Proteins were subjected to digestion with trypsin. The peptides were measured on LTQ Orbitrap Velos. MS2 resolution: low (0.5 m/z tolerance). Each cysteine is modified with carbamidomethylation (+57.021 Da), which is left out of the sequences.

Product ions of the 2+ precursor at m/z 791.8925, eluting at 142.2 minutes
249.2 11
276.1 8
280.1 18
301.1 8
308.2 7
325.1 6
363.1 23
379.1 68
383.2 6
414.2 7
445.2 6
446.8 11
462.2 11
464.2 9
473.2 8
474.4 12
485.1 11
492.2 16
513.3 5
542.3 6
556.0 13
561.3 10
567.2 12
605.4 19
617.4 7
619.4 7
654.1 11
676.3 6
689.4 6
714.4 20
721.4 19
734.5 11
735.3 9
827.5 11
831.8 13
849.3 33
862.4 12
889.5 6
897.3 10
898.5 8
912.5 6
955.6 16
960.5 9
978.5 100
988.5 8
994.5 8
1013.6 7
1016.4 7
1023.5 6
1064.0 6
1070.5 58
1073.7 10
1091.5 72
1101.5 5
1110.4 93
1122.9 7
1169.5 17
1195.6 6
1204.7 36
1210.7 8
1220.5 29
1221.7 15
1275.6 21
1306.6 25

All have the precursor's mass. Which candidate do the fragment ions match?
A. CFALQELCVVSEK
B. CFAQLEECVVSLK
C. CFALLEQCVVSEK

Answer: C
Matches among the b and y ions: 13 for A, 4 for B and 17 for C.

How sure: 99%
Interpreted peaks: 978.5 is y8+; 1091.5 is y9+; 379.1 is b3+; 1204.7 is y10+; 849.3 is y7+; 1220.5 is b10+; 363.1 is y3+; 1275.6 is y11+; 605.4 is b5+; 721.4 is y6+; 280.1 is a2+; 492.2 is b4+; 1221.7 is b10+ 13C; 862.4 is b7+; 734.5 is b6+; 462.2 is y4+; 561.3 is y5+; 960.5 is y8-H2O+; 464.2 is a4+; 276.1 is y2+; 994.5 is a8+; 308.2 is b2+; 445.2 is y4-NH3+